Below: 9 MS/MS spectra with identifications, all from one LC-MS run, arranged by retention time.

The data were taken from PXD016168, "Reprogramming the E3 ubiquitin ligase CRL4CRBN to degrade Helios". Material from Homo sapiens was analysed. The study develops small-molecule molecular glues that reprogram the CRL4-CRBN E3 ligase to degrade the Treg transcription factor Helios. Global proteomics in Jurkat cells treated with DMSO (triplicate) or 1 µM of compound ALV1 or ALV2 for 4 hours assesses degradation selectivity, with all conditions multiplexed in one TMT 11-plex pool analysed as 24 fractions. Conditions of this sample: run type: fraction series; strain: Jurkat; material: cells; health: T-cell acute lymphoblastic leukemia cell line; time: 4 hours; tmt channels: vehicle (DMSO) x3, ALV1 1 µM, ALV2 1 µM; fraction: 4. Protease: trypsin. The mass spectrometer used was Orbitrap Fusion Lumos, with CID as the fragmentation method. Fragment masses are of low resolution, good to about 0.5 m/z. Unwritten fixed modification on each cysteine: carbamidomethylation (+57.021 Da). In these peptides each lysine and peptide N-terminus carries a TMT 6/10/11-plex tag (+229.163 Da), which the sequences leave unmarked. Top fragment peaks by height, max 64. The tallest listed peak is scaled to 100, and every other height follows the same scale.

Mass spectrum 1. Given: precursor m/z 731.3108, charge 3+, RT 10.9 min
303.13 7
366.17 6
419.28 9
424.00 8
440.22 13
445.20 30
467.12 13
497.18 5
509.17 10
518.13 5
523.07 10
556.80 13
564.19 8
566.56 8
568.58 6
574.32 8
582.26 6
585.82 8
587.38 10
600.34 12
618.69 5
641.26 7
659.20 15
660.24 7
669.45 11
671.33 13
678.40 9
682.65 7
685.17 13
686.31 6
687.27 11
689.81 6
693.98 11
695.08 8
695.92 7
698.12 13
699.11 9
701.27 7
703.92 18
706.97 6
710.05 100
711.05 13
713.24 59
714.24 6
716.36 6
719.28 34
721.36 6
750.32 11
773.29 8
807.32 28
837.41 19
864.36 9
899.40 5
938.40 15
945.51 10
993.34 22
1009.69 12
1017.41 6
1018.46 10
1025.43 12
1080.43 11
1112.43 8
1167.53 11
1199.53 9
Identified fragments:
ion	m/z
y2 +QR	303.13
y3 +H	440.22
y4 +M[Oxidation]	587.38
y5 +Y	750.32
y6 +S	837.41
y6 2+	419.28
y7 +T	938.40
y8 +S	1025.43
y9 +S	1112.43
y9 2+	556.80
y10 +S	1199.53
y10 2+	600.34
b3 +SSC	564.19
b5 +NE	807.32
b6 +G	864.36
b7 +E	993.34
b8 +S	1080.43
b9 +S	1167.53
b15 2+	945.51
b16 2+ +Q	1009.69
b10-H2O 2+	618.69
b11-H2O 2+	669.45
b12-H2O 2+	713.24
b11 2+ or b4	678.40
Putative peptide: SSCNEGESSSTSYM[Oxidation]HQR
Conf.: 99%

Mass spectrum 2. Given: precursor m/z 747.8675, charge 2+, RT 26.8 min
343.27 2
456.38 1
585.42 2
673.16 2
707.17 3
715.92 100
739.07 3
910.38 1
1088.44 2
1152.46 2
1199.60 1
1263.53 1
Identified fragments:
ion	m/z
y7	910.38
y9 +LE	1152.46
b2 +IL	456.38
b3 +E	585.42
b8	1263.53
precursor-H2O 2+	739.07
Putative peptide: ILEM[Oxidation]QNCEGR
Conf.: 90%

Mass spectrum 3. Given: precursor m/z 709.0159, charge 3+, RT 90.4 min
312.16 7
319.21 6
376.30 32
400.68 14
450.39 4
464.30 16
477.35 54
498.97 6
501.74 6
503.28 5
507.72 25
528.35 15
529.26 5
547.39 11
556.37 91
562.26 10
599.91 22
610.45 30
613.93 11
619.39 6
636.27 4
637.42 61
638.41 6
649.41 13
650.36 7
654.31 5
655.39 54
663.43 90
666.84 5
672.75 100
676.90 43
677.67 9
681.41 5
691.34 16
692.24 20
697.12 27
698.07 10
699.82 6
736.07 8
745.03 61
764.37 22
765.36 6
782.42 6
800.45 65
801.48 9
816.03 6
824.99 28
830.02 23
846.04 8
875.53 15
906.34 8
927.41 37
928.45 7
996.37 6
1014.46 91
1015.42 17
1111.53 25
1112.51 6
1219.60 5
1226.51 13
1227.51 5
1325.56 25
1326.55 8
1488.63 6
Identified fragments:
ion	m/z
y1 +K	376.30
y2 +T	477.35
y3 +C	637.42
y3 2+	319.21
y4 +Y	800.45
y4 2+	400.68
y5 2+ +V	450.39
y8 2+ +SPD	599.91
y9 2+ +Y	681.41
b3 +DGT	503.28
b4 +F	650.36
b5 +N	764.37
b6 +Y	927.41
b6 2+	464.30
b9 +SPD	1226.51
b9 2+	613.93
b10 +V	1325.56
b10 2+	663.43
b11 +Y	1488.63
b11 2+	745.03
b12 2+ +C	824.99
b13 2+ +T	875.53
y3-H2O	619.39
y4-H2O	782.42
b10-H2O 2+	654.31
b11-H2O 2+	736.07
b12-H2O 2+	816.03
b7 2+ or y6 2+	507.72
b8-H2O 2+ or y7-H2O 2+	547.39
b8 2+ or y7 2+	556.37
y6 or b7	1014.46
y7 or b8	1111.53
y3 isotope	638.41
b5 isotope	765.36
y4 isotope	801.48
b6 isotope	928.45
b9 isotope	1227.51
b10 isotope	1326.55
Putative peptide: DGTFNYSPDVYCTK
Conf.: 99%

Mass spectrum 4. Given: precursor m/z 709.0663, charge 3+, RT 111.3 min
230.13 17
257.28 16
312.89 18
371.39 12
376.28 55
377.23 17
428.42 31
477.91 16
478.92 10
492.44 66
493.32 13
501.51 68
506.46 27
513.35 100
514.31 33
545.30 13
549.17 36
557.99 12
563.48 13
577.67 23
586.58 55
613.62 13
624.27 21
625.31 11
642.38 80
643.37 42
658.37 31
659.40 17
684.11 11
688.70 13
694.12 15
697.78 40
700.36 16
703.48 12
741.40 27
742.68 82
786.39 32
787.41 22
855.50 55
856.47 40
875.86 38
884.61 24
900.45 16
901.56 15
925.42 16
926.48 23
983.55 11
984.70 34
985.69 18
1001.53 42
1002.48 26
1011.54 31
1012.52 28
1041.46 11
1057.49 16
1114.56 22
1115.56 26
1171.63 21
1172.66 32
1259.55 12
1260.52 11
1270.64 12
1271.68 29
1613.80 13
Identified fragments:
ion	m/z
y1 +K	376.28
y2 +H	513.35
y2 2+	257.28
y3 +E	642.38
y4 +V	741.40
y4 2+	371.39
y5 +N	855.50
y5 2+	428.42
y6 2+ +V	477.91
y7 +G	1011.54
y7 2+	506.46
y9 2+ +TL	613.62
b2 +EW	545.30
b3 +I	658.37
b4 +Q	786.39
b5 +N	900.45
b6 +T	1001.53
b6 2+	501.51
b7 +L	1114.56
b7 2+	557.99
b8 +G	1171.63
b8 2+	586.58
b9 +V	1270.64
b11 2+ +NV	742.68
b13 2+ +EH	875.86
y3-H2O	624.27
b6-H2O	983.55
b10-H2O 2+	684.11
y1 isotope	377.23
y2 isotope	514.31
y3 isotope	643.37
b3 isotope	659.40
b6 isotope	1002.48
Putative peptide: EWIQNTLGVNVEHK
Conf.: 99%

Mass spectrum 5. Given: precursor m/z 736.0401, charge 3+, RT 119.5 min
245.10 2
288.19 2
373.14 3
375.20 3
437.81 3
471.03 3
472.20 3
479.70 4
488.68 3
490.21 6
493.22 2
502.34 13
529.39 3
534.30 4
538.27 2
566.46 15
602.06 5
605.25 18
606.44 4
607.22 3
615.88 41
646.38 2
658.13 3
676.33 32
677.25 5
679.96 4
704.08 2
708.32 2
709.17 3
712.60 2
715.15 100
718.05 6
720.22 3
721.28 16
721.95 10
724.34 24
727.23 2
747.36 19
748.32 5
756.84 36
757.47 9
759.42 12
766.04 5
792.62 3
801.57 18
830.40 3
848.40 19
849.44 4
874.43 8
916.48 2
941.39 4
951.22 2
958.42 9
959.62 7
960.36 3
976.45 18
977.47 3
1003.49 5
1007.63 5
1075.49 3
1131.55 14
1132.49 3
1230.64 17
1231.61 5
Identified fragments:
ion	m/z
y2 +LR	288.19
y3 +S	375.20
y4 +D	490.21
y5 +D	605.25
y6 +A	676.33
y7 +A	747.36
y8 +T	848.40
y9 +Q	976.45
y9 2+	488.68
y10 +V	1075.49
y10 2+	538.27
y13 2+ +DEQ	724.34
b4	646.38
b5 +I	759.42
b6 +D	874.43
b7 +E	1003.49
b7 2+	502.34
b8 +Q	1131.55
b8 2+	566.46
b9 +V	1230.64
b9 2+	615.88
b10 2+ +Q	679.96
b12 2+ +TA	766.04
b13 2+ +A	801.57
b15 2+ +DD	916.48
y8-H2O	830.40
y9-H2O	958.42
b11-H2O 2+	721.28
b12-H2O 2+	756.84
y5 isotope	606.44
y6 isotope	677.25
y7 isotope	748.32
y8 isotope	849.44
y9 isotope	977.47
b8 isotope	1132.49
b9 isotope	1231.61
Putative peptide: IESSIDEQVQTAADDSLR
Conf.: 99%

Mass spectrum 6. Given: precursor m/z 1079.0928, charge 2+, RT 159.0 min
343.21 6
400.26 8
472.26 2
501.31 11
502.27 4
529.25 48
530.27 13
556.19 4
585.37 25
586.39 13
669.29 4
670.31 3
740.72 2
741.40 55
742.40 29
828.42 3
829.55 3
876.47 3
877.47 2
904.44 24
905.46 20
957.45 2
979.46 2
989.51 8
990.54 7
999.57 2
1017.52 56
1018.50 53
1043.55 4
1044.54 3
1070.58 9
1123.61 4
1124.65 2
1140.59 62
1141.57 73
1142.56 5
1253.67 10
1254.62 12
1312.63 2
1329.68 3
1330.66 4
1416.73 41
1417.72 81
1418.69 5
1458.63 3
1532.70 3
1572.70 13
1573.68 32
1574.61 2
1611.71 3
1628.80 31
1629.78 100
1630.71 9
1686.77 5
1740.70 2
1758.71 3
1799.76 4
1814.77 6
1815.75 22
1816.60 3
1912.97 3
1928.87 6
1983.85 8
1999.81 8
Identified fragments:
ion	m/z
y4	472.26
y5 +I	585.37
y7 +QD	828.42
y9 +SQ	1043.55
y10 +P	1140.59
y11 +I	1253.67
y12 +Y	1416.73
y14 +PD	1628.80
y16 +GE	1814.77
b1 +L	343.21
b2 +G	400.26
b3 +E	529.25
b5 +PD	741.40
b6 +Y	904.44
b7 +I	1017.52
b10 +PSQ	1329.68
b12 +QD	1572.70
y10-NH3	1123.61
y14-NH3	1611.71
b7-H2O	999.57
b10-NH3	1312.63
a3	501.31
a6	876.47
a7	989.51
b3 isotope	530.27
b5 isotope	742.40
y9 isotope	1044.54
y10-NH3 isotope	1124.65
Putative peptide: LGEPDYIPSQQDILLAR
Conf.: 99%

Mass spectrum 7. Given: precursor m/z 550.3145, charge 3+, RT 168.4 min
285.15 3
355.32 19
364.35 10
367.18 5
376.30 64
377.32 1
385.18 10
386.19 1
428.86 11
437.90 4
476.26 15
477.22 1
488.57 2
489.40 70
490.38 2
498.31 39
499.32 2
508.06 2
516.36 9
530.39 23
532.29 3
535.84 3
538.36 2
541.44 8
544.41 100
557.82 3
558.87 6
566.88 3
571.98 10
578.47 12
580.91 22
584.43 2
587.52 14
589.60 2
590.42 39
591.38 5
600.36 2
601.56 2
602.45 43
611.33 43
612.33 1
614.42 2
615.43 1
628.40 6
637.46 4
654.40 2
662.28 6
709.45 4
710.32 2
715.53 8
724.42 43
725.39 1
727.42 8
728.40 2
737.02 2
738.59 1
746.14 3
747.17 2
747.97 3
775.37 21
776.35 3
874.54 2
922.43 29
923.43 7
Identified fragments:
ion	m/z
y1 +K	376.30
y2 +I	489.40
y3 +T	590.42
y4 +H	727.42
y4 2+	364.35
y5 +F	874.54
y5 2+	437.90
y7 2+ +WI	587.52
b2 +MD	476.26
b3 +W	662.28
b4 +I	775.37
b5 +F	922.43
b6 2+ +H	530.39
b7 2+ +T	580.91
b8 2+ +I	637.46
y4-H2O	709.45
y4-H2O 2+	355.32
y5-H2O 2+	428.86
y7-H2O 2+	578.47
b7-H2O 2+	571.98
precursor-H2O 3+	544.41
y1 isotope	377.32
b2 isotope	477.22
y2 isotope	490.38
y3 isotope	591.38
y4-H2O isotope	710.32
y4 isotope	728.40
b4 isotope	776.35
b5 isotope	923.43
Putative peptide: MDWIFHTIK
Conf.: 99%

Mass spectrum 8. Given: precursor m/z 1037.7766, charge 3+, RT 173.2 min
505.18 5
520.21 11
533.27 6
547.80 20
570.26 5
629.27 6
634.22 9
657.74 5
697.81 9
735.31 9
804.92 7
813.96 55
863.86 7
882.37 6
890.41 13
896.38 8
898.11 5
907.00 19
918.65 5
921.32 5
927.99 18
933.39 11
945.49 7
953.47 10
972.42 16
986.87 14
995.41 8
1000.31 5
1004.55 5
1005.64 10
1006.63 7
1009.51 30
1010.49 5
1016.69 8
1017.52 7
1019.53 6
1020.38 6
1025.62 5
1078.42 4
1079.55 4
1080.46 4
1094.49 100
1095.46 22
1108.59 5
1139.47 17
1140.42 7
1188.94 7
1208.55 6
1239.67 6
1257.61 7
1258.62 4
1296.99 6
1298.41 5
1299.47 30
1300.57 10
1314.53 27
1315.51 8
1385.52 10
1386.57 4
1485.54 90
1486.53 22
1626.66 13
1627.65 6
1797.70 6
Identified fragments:
ion	m/z
y4	520.21
y5 +N	634.22
y6 +T	735.31
y7 +F	882.37
y9 +PD	1094.49
y9 2+	547.80
y10 +Y	1257.61
y10 2+	629.27
y11 +G	1314.53
y11 2+	657.74
y12 +A	1385.52
y15 +PGS	1626.66
y15 2+	813.96
y16 2+ +W	907.00
y17 2+ +C	986.87
y19 2+ +GW	1108.59
b6	896.38
b7 +G	953.47
b8 +W	1139.47
b9 +C	1299.47
b10 +W	1485.54
b13 2+ +PGS	863.86
b14 +A	1797.70
b15 2+ +G	927.99
b16 2+ +Y	1009.51
b19 2+ +PDF	1188.94
y15-H2O 2+	804.92
b14-H2O 2+	890.41
y9 isotope	1095.46
b8 isotope	1140.42
y10 isotope	1258.62
b9 isotope	1300.57
y11 isotope	1315.51
b10 isotope	1486.53
y15 isotope	1627.65
Putative peptide: DGSDYEGWCWPGSAGYPDFTNPTM[Oxidation]R
Conf.: 99%

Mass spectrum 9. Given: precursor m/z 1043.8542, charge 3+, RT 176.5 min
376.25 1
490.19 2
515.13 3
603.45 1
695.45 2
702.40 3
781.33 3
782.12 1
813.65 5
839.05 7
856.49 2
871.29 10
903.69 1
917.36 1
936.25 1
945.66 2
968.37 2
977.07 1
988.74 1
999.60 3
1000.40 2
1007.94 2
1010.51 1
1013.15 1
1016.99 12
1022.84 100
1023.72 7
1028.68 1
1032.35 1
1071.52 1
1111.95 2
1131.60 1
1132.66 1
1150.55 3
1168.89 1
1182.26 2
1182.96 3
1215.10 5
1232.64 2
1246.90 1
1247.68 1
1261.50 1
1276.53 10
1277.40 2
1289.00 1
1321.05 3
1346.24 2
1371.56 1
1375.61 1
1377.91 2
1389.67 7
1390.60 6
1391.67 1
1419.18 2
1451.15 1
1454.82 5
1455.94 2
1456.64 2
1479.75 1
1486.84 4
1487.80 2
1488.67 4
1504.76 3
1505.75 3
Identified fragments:
ion	m/z
y4	702.40
y6 +NE	945.66
y9 +EEW	1389.67
y9 2+	695.45
y10 +D	1504.76
y12 2+ +GD	839.05
y19 2+	1276.53
b13 2+	871.29
b21 2+	1377.91
y10-H2O	1486.84
y9 isotope	1390.60
y10-H2O isotope	1487.80
y10 isotope	1505.75
Putative peptide: SM[Oxidation]DLSEYIIRGDDEEWNEVLNK
Conf.: 99%